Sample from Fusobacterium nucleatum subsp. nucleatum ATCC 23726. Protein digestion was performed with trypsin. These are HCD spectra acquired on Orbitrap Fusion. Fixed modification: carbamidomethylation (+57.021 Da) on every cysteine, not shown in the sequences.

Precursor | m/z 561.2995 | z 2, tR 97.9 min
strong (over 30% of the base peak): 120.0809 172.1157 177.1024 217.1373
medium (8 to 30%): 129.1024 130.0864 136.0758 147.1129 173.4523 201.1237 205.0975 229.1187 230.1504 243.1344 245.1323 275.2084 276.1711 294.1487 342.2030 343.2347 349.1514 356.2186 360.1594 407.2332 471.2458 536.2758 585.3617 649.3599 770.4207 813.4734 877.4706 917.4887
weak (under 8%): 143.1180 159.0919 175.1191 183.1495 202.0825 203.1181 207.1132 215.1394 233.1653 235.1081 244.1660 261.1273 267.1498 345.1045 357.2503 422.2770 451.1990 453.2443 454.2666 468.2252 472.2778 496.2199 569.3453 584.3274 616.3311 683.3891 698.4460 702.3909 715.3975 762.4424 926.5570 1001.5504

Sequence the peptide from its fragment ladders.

The precursor appears at m/z 561.2995 with charge 2+; its neutral mass is 1120.584 Da.

y ions, from the C-terminus, starting at water plus a proton (19.018):
y1 147.1129: +128.0951 = K
y2 294.1487: +147.0358 = M(+15.99)
y3 407.2332: +113.0845 = L/I
y4 536.2758: +129.0426 = E
y5 649.3599: +113.0841 = L/I
y6 762.4424: +113.0825 = L/I
y7 877.4706: +115.0282 = D
From the end of the y ladder to the whole peptide (MH+): 244.12 = possibly F + P, or L/I + M (order not shown)

Stepping through the b ions from the N-terminus, beginning from a proton (1.007):
b2 245.1323: +244.1250 = possibly F + P, or L/I + M (order not shown)
b3 360.1594: +115.0271 = D

Sequence with mass gaps: <244.1250>DLLELM[Oxidation]K. L stands for leucine or isoleucine, which have the same mass.

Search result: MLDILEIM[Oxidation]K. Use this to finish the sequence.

244.1250 = ML (calculated 244.125)
Calculated mass 1120.587 Da; observed 1120.584 Da.

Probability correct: 0.99
Assignments: 129.1024 = y1-H2O, 130.0864 = y1-NH3, 147.1129 = y1, 217.1373 = a2, 230.1504 = y2-CH4SO, 245.1323 = b2, 294.1487 = y2, 342.2030 = int LDI, 343.2347 = y3-CH4SO, 356.2186 = int ILE, 360.1594 = b3, 407.2332 = y3, 471.2458 = int DILE, 472.2778 = y4-CH4SO, 536.2758 = y4, 585.3617 = y5-CH4SO, 649.3599 = y5, 698.4460 = y6-CH4SO, 762.4424 = y6, 813.4734 = y7-CH4SO, 877.4706 = y7, 926.5570 = y8-CH4SO
Another precursor seems to contribute: GFFSNFFKK, charge 2, m/z 561.29; its peaks: 205.0975 = b2, 275.2084 = y2, 422.2770 = y3, 569.3453 = y4, 683.3891 = y5, 770.4207 = y6, 917.4887 = y7